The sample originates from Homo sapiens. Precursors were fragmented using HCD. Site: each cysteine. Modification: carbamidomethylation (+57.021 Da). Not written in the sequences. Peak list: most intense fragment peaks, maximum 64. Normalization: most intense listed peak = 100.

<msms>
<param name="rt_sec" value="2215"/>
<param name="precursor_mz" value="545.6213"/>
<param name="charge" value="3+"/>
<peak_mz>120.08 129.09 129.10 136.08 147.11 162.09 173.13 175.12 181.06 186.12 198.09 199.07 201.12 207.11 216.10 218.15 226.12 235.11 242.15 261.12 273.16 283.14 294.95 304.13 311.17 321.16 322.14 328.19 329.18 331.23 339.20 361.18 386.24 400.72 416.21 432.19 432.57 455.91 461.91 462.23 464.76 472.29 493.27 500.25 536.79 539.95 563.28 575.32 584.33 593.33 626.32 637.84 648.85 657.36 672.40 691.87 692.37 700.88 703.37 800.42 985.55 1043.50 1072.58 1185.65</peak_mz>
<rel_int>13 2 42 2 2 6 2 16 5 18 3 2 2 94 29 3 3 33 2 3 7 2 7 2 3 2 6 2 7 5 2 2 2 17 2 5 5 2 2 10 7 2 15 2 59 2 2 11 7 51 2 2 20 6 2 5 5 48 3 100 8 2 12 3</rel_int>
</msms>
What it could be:
1. SFSQLSGKPQLTADR [confident, 99%]
Precursor error: -0.2 ppm
Intensity explained: 86%
Organism: Homo sapiens
Annotated peaks:
120.08,F immonium
173.13,internal LS-CO
175.12,y1
186.12,internal GK
198.09,internal SQ-H2O
201.12,internal LS
207.11,a2
216.10,internal SQ
226.12,internal PQ
235.11,b2
242.15,internal QL
273.16,internal SGK
304.13,b3-H2O
311.17,internal SQL-H2O
322.14,b3
329.18,internal SQL
339.20,internal PQL
361.18,y3
386.24,internal LSGK
400.72,y7++
416.21,internal SQLS
432.19,b4-H2O
462.23,y4
464.76,y8++
493.27,y9++
536.79,y10++
539.95,prec-NH3+++
563.28,b5
575.32,y5
584.33,y11-H2O++
593.33,y11++
637.84,b12++
648.85,y12-NH3++
657.36,y12++
691.87,y13-H2O++
692.37,y13-NH3++
700.88,y13++
703.37,y6
800.42,y7
985.55,y9
1043.50,b10-NH3
1072.58,y10
1185.65,y11